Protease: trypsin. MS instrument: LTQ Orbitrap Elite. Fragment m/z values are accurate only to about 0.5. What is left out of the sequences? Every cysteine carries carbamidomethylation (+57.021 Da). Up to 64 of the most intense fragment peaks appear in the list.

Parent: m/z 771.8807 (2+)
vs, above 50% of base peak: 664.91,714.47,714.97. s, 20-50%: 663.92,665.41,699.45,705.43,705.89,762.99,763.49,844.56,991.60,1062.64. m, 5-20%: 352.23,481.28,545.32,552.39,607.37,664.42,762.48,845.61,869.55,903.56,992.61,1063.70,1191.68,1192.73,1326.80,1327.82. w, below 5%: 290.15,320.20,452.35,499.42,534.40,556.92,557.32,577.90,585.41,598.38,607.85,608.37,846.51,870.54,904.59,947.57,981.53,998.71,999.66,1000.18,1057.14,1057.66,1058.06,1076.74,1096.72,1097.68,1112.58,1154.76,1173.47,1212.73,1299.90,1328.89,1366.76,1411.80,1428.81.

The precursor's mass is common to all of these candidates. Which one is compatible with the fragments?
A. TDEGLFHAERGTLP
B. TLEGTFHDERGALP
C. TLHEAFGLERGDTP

TLHEAFGLERGDTP, choice C. The number of matched b and y ions is 5 for A, 3 for B and 19 for C.

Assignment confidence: secure
Marked peaks: 714.47 is b13++, 664.91 is y12++, 762.99 is prec-H2O++, 844.56 is y8, 663.92 is b12++, 705.43 is b13-H2O++, 699.45 is b6, 1062.64 is y10, 991.60 is y9, 1191.68 is y11, 481.28 is b4, 1063.70 is y10 13C, 552.39 is b5, 1192.73 is y11 13C, 845.61 is y8 13C, 352.23 is b3, 869.55 is b8, 545.32 is y5, 992.61 is y9 13C, 1326.80 is b12, 1327.82 is b12 13C, 577.90 is b10++, 1154.76 is b10, 534.40 is b5-H2O, 998.71 is b9, 981.53 is b9-NH3, 870.54 is b8 13C